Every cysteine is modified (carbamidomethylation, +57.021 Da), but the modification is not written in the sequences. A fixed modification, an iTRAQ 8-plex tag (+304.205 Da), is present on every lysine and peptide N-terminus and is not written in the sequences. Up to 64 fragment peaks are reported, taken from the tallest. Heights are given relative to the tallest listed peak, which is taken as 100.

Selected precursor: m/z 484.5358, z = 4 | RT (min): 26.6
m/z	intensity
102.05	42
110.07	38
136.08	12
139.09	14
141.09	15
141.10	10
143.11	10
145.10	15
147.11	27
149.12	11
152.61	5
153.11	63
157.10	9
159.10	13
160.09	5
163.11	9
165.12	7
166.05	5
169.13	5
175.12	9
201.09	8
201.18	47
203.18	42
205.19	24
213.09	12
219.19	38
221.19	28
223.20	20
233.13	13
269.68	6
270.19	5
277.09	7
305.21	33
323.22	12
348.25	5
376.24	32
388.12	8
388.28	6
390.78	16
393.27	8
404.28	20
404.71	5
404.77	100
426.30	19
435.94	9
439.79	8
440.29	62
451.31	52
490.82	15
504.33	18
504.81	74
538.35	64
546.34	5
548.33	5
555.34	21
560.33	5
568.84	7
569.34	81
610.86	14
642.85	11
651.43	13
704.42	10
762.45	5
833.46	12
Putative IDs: {"AKAEEM[Oxidation]LSK": 0.99}
PTMs: oxidation on M6 | Calculated monoisotopic mass: 1934.1275 Da | Share of listed intensity explained: 44% | Bonds covered: 8 of 8 | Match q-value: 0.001 | Measured neutral mass: 1934.114 Da
Assigned peaks:
  102.05 imm. E
  269.68 y2^2
  305.21 intact tag
  348.25 a1
  376.24 b1
  404.77 b2^2
  440.29 b3^2
  451.31 y1
  504.81 b4^2
  538.35 y2
  560.33 b5-H2O^2
  569.34 b5^2
  642.85 b6^2
  651.43 y3

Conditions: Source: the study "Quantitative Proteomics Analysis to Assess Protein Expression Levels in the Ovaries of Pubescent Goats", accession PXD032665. The sample was taken from Capra hircus. Sample details: strain: Anhui white goat; material: ovary; itraq mix: prepubertal and pubertal ovaries. Enzyme used for proteolysis: trypsin. The data come from Q Exactive HF.